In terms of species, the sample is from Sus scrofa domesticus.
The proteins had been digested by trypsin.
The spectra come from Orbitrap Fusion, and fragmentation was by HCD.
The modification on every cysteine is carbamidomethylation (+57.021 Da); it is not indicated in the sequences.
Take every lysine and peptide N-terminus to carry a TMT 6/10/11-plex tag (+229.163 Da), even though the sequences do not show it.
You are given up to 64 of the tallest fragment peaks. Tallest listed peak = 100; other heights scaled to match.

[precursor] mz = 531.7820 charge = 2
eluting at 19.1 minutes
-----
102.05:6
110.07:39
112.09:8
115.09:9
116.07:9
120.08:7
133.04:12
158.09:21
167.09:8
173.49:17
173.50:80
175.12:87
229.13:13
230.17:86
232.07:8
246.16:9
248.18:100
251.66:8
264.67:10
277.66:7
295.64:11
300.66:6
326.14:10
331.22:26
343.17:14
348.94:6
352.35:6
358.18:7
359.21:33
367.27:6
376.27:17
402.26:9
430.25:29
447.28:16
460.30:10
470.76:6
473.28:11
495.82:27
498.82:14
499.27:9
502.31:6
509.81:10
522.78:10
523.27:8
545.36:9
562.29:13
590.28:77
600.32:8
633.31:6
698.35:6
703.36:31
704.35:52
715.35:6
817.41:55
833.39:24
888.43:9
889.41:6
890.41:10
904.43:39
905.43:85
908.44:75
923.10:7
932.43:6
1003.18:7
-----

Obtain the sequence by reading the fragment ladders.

With a charge of 2+, the precursor at m/z 531.7820 amounts to 1061.549 Da as a neutral molecule.

Reading from the C-terminal end, the y series starts at water plus a proton (19.018):
y1 175.12: +156.10 = R
y2 246.16: +71.04 = A
y4 473.28: +227.12 = a gap that fits A + R, or L/I + N, or Q + V (order open)
y5 633.31: +160.03 = C(+57.02)
y6 704.35: +71.04 = A
Subtract the last y ion from the whole peptide (MH+): 358.21 = E with the terminal +229.16

Reading the b ions from the N-terminus, with a proton (1.007) as the start:
b1 359.21: +358.20 = E with the terminal +229.16
b2 430.25: +71.04 = A
b3 590.28: +160.03 = C(+57.02)
b4 703.36: +113.08 = L/I
b5 817.41: +114.05 = N
Subtracting water and the last b ion from MH+: 227.14 = a gap that fits A + R, or L/I + N, or Q + V (order open)

EACLNAR, calculated mass 1061.549 Da, is the peptide that was matched. Caveat: nothing in these steps tells L from I.

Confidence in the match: almost certain, 99%
What each peak is: 175.12 y1 | 230.17 tag ion | 590.28 b3 | 817.41 b5 | 704.35 y6 | 359.21 b1 | 703.36 b4 | 430.25 b2 | 331.22 a1 | 158.09 y1-NH3 | 343.17 y3-NH3 | 562.29 a3 | 229.13 y2-NH3 | 133.04 imm(C(cam)) | 473.28 y4 | 522.78 parent-H2O++ | 246.16 y2 | 402.26 a2 | 112.09 imm(R-NH3) | 523.27 parent-NH3++ | 102.05 imm(E) | 633.31 y5